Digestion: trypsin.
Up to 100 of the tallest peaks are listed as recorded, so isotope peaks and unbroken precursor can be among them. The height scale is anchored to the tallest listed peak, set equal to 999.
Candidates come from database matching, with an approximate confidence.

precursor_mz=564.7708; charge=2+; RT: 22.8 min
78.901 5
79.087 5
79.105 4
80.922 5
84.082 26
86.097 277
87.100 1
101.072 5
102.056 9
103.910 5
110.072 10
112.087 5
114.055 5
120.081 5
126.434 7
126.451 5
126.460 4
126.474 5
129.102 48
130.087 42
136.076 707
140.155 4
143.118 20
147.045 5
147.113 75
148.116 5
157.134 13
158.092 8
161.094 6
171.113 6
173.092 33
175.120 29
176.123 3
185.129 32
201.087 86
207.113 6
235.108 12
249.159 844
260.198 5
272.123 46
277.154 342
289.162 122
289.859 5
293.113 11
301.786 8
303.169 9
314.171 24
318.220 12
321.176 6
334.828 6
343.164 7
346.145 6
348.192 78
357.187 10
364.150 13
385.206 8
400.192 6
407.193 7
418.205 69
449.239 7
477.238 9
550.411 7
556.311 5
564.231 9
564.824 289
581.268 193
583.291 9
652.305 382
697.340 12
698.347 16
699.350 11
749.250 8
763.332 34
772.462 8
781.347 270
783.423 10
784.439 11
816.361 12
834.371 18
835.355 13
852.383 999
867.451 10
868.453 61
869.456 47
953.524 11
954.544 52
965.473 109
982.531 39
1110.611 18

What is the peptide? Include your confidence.
1. YLAEAYEGGR, probability 0.99

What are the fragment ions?
L/I immonium = 86.097; L/I immonium M+1 = 87.100; E immonium = 102.056; R-NH3 immonium = 112.087; Y immonium = 136.076; int. LA-CO = 157.134; y1-NH3+ = 158.092; int. AE-CO = 173.092; y1+ = 175.120; y1+ M+1 = 176.123; int. LA = 185.129; int. AE = 201.087; int. AY-CO = 207.113; int. AY = 235.108; a2+ = 249.159; int. AEA = 272.123; b2+ = 277.154; y3+ = 289.162; int. YE = 293.113; int. LAE = 314.171; b3+ = 348.192; int. EAY = 364.150; int. LAEA = 385.206; y4-H2O+ = 400.192; y4+ = 418.205; a4+ = 449.239; b4+ = 477.238; y5+ = 581.268; y6+ = 652.305; y7-H2O+ = 763.332; y7+ = 781.347; y8-H2O+ = 834.371; y8-NH3+ = 835.355; y8+ = 852.383; y9+ = 965.473